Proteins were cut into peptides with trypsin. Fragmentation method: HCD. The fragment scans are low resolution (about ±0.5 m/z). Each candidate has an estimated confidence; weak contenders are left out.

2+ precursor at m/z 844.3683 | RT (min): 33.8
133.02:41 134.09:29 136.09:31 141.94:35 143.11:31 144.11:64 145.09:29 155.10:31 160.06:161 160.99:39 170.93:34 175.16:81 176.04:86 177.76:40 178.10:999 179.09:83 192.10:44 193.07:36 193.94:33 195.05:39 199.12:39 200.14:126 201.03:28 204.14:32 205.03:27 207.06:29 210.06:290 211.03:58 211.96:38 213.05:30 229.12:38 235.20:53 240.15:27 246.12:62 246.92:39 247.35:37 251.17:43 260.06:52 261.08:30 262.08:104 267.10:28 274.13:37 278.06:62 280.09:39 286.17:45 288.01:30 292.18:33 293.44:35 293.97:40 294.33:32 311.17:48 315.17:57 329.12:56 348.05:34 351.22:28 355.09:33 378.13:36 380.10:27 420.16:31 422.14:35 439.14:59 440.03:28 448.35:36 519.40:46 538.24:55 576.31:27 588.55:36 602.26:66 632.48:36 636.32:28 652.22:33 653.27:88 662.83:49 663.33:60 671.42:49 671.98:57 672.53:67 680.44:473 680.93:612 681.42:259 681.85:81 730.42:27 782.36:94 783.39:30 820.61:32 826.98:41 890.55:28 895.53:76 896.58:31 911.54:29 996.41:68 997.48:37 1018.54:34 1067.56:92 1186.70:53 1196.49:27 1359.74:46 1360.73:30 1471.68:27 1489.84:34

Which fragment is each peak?
378.13: y3 +C[+57.0215]AK | 538.24: y4 +C[+57.0215] | 653.27: y5 +D | 782.36: y6 +E | 895.53: y7 +L | 996.41: y8 +T | 1067.56: y9 +A | 1196.49: y10 +E | 1359.74: y11 +Y | 680.44: y11^2 | 200.14: b2 +AK | 329.12: b3 +E | 636.32: y5-NH3 | 1471.68: y12-NH3 | 311.17: b3-H2O | 1018.54: b9-NH3 | 136.09: Imm-Y | 783.39: y6 isotope | 896.58: y7 isotope | 997.48: y8 isotope | 1360.73: y11 isotope

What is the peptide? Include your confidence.
AKEYEATLEDC[+57.0215]C[+57.0215]AK
Confidence: 0.99

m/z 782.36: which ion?
The identity of the m/z 782.36 peak is y6: the last 6 residues (EDCCAK), charge 1+.

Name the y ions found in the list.
y3, y4, y5, y6, y7, y8, y9, y10 and y11.